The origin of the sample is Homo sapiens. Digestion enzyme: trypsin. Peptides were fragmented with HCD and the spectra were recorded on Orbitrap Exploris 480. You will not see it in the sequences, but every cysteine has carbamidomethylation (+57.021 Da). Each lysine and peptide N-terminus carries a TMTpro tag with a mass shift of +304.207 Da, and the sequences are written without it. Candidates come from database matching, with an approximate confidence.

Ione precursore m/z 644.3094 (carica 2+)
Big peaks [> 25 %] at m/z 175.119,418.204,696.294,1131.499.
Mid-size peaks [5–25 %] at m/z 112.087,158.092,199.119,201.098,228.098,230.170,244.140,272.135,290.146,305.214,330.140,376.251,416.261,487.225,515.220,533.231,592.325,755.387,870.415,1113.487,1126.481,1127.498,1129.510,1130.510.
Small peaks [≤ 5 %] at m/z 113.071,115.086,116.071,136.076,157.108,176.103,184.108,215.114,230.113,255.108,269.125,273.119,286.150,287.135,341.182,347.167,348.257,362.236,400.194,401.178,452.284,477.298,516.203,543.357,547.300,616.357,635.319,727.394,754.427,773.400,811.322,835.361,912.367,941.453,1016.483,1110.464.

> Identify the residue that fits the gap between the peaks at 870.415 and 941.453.
The interval measures 71.038 and matches alanine (A), residue mass 71.037.

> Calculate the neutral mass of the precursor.
Multiplying (m/z − 1.00728) by 2 gives a neutral mass of 1286.604 Da.

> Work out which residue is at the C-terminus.
Arginine (R).

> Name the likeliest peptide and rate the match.
ATN[Deamidated]YN[Deamidated]AGDR
How sure: 99%
Could also be: none

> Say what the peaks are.
175.119	y1
290.146	y2
347.167	y3
418.204	y4
533.231	y5
696.294	y6
811.322	y7
912.367	y8
376.251	b1
477.298	b2
592.325	b3
755.387	b4
870.415	b5
941.453	b6
157.108	y1-H2O
158.092	y1-NH3
272.135	y2-H2O
273.119	y2-NH3
330.140	y3-NH3
400.194	y4-H2O
401.178	y4-NH3
515.220	y5-H2O
516.203	y5-NH3
348.257	a1
727.394	a4
112.087	immonium R-NH3
136.076	immonium Y
305.214	intact tag

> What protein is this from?
Lysozyme C (LYZ, P61626), residues 60 to 68.